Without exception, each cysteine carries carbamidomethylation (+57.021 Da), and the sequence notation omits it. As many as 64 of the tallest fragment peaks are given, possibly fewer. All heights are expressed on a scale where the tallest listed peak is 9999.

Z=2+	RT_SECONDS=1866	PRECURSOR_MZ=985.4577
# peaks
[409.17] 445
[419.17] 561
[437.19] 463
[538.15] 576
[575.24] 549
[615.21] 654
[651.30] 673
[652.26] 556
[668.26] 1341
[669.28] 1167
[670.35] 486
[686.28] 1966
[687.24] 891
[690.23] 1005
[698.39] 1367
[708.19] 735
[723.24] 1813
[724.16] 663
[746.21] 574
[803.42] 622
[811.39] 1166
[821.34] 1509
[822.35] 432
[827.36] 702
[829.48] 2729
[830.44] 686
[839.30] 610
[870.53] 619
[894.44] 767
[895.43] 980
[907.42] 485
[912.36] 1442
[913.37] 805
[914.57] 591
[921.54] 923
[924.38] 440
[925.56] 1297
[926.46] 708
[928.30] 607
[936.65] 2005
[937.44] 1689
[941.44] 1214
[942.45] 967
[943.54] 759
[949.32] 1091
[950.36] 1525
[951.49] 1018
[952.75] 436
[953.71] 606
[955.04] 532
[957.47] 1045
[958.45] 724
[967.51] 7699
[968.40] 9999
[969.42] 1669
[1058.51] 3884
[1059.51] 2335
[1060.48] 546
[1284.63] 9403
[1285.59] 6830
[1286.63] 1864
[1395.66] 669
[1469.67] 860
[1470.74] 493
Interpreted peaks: 1284.63 = y12, 1285.59 = y12 isotope, 1058.51 = y10, 1059.51 = y10 isotope, 686.28 = b7, 821.34 = y16^2, 912.36 = b9, 668.26 = b7-H2O, 895.43 = b9-NH3, 687.24 = b7 isotope, 1469.67 = y14, 913.37 = b9 isotope, 894.44 = b9-H2O, 803.42 = y7, 575.24 = y5, 1470.74 = y14 isotope
Peptide call: VNDATGQPEPGTEVDVDAR - 90%
Molecular formula: C80H128N24O34 | Error: -0.8 ppm | From protein: Uncharacterized protein (CHLRE_16g688302v5, A8JAH7) | Residues: 177-195 | Species: Chlamydomonas reinhardtii | Neutral mass: 1968.901 Da

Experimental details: The biological material was derived from Chlamydomonas reinhardtii. Conditions of this sample: run type: fraction series; material: whole cells; fraction: 50. Protein cleavage by trypsin. Fragmentation was carried out by CID. Low-resolution MS/MS; allow 0.5 m/z on fragment masses.